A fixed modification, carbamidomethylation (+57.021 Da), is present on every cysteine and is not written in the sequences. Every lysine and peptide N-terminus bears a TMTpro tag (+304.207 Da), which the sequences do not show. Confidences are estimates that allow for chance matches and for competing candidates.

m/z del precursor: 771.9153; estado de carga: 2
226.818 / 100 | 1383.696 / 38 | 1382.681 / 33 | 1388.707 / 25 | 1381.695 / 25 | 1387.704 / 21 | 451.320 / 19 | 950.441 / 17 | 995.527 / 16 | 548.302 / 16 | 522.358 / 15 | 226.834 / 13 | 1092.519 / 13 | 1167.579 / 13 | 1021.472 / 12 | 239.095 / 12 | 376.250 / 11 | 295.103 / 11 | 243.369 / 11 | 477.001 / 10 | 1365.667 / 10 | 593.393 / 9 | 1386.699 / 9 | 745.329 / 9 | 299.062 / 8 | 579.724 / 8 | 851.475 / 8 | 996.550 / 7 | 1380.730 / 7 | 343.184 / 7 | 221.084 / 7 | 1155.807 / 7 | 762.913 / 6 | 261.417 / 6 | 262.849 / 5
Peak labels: {"y1": 451.320, "b7": 950.441, "y7": 995.527, "b3": 548.302, "y2": 522.358, "b9": 1092.519, "y9": 1167.579, "b8": 1021.472, "b1": 376.250, "y3": 593.393, "y5": 851.475, "prec-H2O++": 762.913}
ID: AGDGSEEAAK (prob. 99%)
Calculated mass: 1541.8182 Da; Error: -1.4 ppm; Share of listed intensity explained: 29%; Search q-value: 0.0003; Source protein: Uncharacterized protein (Bd2687, Q6MJT1); Location: 296-305; Taxon: Bdellovibrio bacteriovorus; Order not fixed by the main ion series: G2-D3, G4-S5

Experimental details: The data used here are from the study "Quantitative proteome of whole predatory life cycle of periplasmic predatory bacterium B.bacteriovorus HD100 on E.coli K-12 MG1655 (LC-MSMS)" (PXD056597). This sample is of Bdellovibrio bacteriovorus HD100 origin. Sample details: strain: HD100 and K-12 MG1655; material: cell pellet; genotype: wild type; medium: Ca/HEPES buffer. Proteins were digested with trypsin. Instrument: Orbitrap Fusion Lumos.